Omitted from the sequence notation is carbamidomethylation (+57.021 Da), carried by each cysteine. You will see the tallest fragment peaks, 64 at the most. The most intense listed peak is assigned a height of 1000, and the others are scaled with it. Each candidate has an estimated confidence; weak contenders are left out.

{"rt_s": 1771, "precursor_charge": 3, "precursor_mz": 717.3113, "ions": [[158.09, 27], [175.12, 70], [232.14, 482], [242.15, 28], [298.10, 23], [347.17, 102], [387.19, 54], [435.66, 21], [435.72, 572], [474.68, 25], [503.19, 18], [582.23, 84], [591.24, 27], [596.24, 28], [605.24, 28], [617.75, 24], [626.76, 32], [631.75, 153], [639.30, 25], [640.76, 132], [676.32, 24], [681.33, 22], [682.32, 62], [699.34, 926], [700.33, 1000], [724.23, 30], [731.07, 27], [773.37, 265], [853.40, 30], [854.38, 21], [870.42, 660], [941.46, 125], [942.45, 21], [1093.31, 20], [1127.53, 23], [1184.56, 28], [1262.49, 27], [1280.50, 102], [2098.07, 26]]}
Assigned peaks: {"y(1) +R": 175.12, "y(5)": 676.32, "y(6) +P": 773.37, "y(6)(2+)": 387.19, "y(7) +P": 870.42, "y(7)(2+)": 435.72, "y(8) +A": 941.46, "y(9) +W": 1127.53, "y(10) +G": 1184.56, "b(5)": 724.23, "b(8)(2+) +K[GG]GW": 605.24, "b(9) +A": 1280.50, "b(9)(2+)": 640.76, "y(1)-NH3": 158.09, "y(7)-NH3": 853.40, "b(6)-H2O(2+)": 474.68, "b(7)-H2O(2+)": 503.19, "b(8)-H2O(2+)": 596.24, "b(9)-H2O": 1262.49, "b(9)-H2O(2+)": 631.75, "internal CH": 298.10}
Plausible peptides:
1. ECHCHK[GG]GWAPPNCVQR | 0.99
Chemical formula: C88H132N32O26S3; Monoisotopic mass: 2148.9153 Da; Intensity explained: 45%

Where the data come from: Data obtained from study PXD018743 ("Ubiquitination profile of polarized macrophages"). The sample was obtained from Mus musculus. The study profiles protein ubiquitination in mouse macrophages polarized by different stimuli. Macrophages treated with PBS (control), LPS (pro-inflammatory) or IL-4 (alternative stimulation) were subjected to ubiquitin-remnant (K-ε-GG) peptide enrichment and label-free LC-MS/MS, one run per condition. Sample conditions: material: macrophages; treatment: vehicle (PBS); extract: K-ε-GG ubiquitin remnant peptide enrichment. The digesting enzyme was trypsin. The peptide ions were fragmented by HCD; the mass spectrometer was Q Exactive.